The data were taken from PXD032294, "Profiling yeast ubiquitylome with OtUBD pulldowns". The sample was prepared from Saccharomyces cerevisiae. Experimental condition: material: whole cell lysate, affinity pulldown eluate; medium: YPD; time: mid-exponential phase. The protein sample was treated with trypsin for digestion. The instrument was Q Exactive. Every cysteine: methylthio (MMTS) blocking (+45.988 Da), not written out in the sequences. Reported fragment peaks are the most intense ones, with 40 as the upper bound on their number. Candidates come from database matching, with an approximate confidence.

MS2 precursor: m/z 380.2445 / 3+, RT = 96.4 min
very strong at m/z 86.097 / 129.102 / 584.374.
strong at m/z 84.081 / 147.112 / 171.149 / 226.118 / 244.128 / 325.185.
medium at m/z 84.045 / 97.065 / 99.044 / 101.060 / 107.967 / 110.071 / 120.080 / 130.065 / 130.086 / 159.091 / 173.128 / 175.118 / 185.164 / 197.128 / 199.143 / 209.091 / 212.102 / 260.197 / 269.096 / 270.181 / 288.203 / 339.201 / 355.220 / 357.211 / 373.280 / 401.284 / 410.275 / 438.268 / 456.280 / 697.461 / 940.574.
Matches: {"VVDKIPNLLK": "99%"}
Modifications: none
Mass error: -0.4 ppm
Share of listed intensity explained: 73%
Bond coverage: 6 of 9
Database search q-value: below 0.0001
Source protein: ADP-ribosylation factor guanine nucleotide-exchange factor SEC7 (SEC7, P11075)
Taxon: Saccharomyces cerevisiae
Observed mass: 1137.712 Da
Residues whose order the peaks leave open: D3-K4, P6-N7
What each peak is: 84.081 K-NH3 immonium | 86.097 L/I immonium | 129.102 y1-H2O | 130.086 y1-NH3 | 147.112 y1 | 171.149 a2 | 199.143 b2 | 212.102 int. PN | 244.128 int. DK | 260.197 y2 | 325.185 int. IPN | 357.211 int. DKI | 373.280 y3 | 438.268 int. IPNL | 456.280 int. VDKI | 584.374 y5 | 697.461 y6 | 940.574 y8